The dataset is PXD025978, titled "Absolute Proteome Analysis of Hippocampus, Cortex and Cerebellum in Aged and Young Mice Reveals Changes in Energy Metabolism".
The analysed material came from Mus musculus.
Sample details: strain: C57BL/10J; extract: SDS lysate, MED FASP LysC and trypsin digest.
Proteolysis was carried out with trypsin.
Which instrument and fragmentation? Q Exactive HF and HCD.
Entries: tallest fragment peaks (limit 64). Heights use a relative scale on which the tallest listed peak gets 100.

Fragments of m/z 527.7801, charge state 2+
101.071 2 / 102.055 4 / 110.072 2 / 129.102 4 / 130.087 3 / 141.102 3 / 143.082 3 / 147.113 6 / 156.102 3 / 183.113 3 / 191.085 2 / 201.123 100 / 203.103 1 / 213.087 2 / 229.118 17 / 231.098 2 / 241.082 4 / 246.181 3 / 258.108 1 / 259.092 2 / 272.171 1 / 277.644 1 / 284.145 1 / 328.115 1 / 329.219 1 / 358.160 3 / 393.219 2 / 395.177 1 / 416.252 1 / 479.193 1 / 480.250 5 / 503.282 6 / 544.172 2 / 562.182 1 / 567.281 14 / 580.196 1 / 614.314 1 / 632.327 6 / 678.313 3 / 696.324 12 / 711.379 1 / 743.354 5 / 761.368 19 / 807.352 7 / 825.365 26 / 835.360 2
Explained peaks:
101.07  Imm-Q
102.06  Imm-E
110.07  Imm-H
129.10  y1-H2O
130.09  y1-NH3
147.11  y1
203.10  a2
213.09  b2-H2O
231.10  b2
503.28  y4
711.38  y6
Plausible peptides:
#1 TELHAQLDK, probability 90%
Molecular formula: C45H75N13O16
Calculated monoisotopic mass: 1053.5455 Da
Share of listed intensity explained: 11%
Bonds covered: 4 of 8
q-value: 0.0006
Protein match: Nesprin-1 (Syne1, Q6ZWR6)
Residues the ladder does not order: T1-E2, H4-A5, Q6-D8
Further peaks fit a co-eluting peptide: DIEESSM[+15.9949]VK, 2+, precursor 527.24. Ions: b2 229.12, y2 246.18, b3 358.16, y3 393.22, y4 480.25, y5 567.28, y6 696.32, y7 825.37